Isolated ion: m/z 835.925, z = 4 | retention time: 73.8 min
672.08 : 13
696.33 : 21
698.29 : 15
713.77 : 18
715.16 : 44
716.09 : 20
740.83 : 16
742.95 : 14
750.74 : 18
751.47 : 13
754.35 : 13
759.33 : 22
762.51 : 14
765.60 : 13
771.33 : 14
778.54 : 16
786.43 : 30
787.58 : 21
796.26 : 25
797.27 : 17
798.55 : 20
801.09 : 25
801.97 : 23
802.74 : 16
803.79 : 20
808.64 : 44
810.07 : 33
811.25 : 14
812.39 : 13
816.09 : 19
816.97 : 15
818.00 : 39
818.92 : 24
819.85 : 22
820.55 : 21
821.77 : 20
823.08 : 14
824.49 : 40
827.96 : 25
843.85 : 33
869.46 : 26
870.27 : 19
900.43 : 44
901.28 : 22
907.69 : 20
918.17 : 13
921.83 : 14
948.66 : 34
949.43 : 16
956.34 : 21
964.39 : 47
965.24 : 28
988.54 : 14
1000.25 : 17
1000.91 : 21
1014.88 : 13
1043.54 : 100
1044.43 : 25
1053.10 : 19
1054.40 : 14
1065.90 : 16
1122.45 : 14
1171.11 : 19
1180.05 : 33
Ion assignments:
m/z 786.43: y14²⁺
m/z 843.85: y15²⁺
m/z 900.43: y16²⁺
m/z 964.39: y17²⁺
m/z 1000.25: y18²⁺
m/z 1043.54: y19²⁺
m/z 1180.05: y22²⁺
m/z 798.55: b7
m/z 869.46: b8
m/z 672.08: b13²⁺
m/z 827.96: b16²⁺
m/z 808.64: b24³⁺
Potential peptides:
  KIEELNAAIDSASAQLDAAGGQLRPPYEHLY - probable, 90%
PTMs: none | Share of listed intensity explained: 29% | Bond coverage: 10 of 30 | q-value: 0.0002 | Precursor neutral mass: 3339.671 Da

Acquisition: Proteins were cut into peptides with trypsin. Fragment ions were generated by CID. Fragment masses are of low resolution, good to about 0.5 m/z.